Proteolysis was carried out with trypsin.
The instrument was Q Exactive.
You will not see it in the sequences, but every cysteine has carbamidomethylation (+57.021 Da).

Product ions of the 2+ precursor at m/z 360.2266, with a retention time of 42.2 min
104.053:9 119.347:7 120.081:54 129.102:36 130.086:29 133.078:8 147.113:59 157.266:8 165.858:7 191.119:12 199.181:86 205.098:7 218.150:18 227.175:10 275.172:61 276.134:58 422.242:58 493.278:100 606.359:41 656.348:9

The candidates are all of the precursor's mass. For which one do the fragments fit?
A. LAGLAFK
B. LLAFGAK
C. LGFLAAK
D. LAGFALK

(B)
Matched b and y ions: 2 for A, 7 for B, 4 for C and 2 for D.

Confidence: near certain, 99%
Peak labels:
y(5)+: 493.278
a(2)+: 199.181
y(3)+: 275.172
y(1)+: 147.113
int AFG: 276.134
y(4)+: 422.242
immonium F: 120.081
y(6)+: 606.359
y(1)-H2O+: 129.102
y(1)-NH3+: 130.086
y(2)+: 218.150
b(2)+: 227.175
int FG: 205.098